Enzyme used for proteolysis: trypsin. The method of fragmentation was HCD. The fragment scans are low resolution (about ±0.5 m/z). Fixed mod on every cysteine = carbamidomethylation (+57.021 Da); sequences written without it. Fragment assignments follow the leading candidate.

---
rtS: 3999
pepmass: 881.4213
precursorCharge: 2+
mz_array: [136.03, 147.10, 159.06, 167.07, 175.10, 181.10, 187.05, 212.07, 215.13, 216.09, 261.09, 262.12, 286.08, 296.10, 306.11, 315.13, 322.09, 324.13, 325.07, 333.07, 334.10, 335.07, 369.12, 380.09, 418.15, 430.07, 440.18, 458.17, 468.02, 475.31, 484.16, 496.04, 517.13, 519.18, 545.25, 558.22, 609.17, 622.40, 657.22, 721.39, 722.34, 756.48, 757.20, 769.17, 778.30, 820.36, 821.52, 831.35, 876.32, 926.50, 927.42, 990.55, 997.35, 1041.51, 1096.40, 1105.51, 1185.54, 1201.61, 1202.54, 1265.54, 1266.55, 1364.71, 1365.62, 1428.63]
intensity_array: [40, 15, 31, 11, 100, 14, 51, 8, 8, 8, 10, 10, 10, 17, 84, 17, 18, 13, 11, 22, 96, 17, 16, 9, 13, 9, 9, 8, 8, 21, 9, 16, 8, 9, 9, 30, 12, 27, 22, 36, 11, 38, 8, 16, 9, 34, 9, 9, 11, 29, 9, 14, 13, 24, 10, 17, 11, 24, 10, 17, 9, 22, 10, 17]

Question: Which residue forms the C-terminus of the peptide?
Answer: K, lysine.

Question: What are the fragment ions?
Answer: 147.10: y1+; 475.31: y4+; 622.40: y5+; 721.39: y6+; 820.36: y7+; 990.55: y9+; 496.04: y9++; 1105.51: y10+; 1265.54: y11+; 1428.63: y12+; 334.10: b2+; 657.22: b4+; 1041.51: b8+; 306.11: a2+; 458.17: y4-NH3+ or y8-H2O++; 136.03: immonium Y; 159.06: immonium W; 722.34: y6+ isotope; 821.52: y7+ isotope; 1266.55: y11+ isotope

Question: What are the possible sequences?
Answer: FWYCDGIVVM(+15.99)NTLK
Confidence: 99%
Other possibilities: none

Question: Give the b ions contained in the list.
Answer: b2, b4 and b8.

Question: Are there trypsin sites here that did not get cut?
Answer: Zero.